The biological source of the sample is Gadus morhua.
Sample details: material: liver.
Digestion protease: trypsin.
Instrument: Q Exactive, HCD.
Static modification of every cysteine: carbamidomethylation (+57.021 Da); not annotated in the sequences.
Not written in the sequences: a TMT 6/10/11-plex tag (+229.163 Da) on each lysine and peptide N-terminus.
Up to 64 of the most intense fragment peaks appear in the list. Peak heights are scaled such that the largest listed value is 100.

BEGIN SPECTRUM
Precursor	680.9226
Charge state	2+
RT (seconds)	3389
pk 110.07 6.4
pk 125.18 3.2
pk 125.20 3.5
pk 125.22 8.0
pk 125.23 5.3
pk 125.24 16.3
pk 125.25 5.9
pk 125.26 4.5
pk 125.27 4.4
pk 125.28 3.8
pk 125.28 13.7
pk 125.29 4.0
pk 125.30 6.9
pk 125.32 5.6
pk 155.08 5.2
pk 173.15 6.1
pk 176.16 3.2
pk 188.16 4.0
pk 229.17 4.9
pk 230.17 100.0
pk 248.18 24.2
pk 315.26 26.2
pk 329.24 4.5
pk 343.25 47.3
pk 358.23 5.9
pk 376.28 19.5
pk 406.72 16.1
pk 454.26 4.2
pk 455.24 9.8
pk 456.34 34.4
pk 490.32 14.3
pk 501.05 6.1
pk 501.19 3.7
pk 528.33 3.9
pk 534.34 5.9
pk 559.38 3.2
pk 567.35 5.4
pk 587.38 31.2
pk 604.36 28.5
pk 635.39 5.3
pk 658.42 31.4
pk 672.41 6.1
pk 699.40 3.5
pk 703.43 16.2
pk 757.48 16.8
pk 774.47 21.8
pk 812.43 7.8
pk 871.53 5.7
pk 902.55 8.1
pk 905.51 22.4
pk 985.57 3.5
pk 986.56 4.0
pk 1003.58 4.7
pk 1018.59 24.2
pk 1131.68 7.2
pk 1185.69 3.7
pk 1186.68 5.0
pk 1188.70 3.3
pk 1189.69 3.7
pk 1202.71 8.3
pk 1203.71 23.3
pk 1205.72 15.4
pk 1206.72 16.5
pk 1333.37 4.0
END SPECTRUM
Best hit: ILMAVNNK, probability 0.99
Theoretical neutral mass: 1359.8314 Da
Mass error: -0.5 ppm
Matched intensity: 58%
Protein's organism: Gadus morhua
Precursor neutral mass: 1359.831 Da
Residues whose order the peaks leave open: none
What each peak is:
ion	m/z
y1	376.28
y2	490.32
y3	604.36
y4	703.43
y5	774.47
y6	905.51
y7	1018.59
b1	343.25
b2	456.34
b3	587.38
b4	658.42
b5	757.48
b6	871.53
b7	985.57
a1	315.26
a3	559.38
precursor-NH3(2+)	672.41
cleaved tag	230.17
b7+i	986.56